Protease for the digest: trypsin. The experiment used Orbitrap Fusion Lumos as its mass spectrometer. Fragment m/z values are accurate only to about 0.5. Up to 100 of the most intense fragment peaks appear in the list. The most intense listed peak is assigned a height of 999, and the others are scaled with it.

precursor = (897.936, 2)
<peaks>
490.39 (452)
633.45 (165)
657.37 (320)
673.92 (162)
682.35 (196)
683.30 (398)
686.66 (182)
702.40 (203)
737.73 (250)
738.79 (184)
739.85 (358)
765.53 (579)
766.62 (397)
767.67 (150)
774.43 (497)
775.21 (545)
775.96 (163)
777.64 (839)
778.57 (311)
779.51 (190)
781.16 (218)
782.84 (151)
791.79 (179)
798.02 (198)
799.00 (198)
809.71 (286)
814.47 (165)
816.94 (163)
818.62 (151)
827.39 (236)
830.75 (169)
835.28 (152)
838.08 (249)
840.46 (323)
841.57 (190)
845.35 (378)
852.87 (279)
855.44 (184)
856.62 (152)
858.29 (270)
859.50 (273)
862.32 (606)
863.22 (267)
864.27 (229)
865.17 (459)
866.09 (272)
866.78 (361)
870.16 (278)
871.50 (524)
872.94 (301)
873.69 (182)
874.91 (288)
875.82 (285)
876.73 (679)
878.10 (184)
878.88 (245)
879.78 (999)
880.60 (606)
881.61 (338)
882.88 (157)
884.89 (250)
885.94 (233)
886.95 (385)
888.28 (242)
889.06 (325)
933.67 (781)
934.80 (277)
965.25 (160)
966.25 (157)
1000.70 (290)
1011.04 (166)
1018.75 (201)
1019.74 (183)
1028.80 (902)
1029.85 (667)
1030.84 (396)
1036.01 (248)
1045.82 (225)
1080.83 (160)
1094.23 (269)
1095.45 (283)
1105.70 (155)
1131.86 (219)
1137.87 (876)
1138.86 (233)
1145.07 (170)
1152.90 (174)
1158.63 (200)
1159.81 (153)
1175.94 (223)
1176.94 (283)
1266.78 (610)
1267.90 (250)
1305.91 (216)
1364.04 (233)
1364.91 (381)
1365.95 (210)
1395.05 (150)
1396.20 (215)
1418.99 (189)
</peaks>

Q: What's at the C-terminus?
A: The residue is arginine (R).

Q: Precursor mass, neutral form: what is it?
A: Using (m/z − 1.00728) × 2, the mass is 1793.857 Da.

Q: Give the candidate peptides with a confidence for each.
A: GSANAQEGFGVSTVLSDR
How sure: 0.99

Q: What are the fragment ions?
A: [(490.39, "y4"), (777.64, "y7"), (876.73, "y8"), (933.67, "y9"), (1080.83, "y10"), (1137.87, "y11"), (1266.78, "y12"), (862.32, "b9"), (1018.75, "b11"), (1105.70, "b12"), (1305.91, "b14"), (1418.99, "b15"), (889.06, "prec-18^2+"), (778.57, "y7 M+1"), (863.22, "b9 M+1"), (934.80, "y9 M+1"), (1138.86, "y11 M+1"), (1267.90, "y12 M+1")]

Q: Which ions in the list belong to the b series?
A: b9, b11, b12, b14 and b15.

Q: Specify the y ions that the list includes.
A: y4, y7, y8, y9, y10, y11 and y12.

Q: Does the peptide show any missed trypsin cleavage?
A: No.

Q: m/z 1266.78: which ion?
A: m/z 1266.78 is labelled y12, which refers to the last 12 residues (EGFGVSTVLSDR), charge 1+.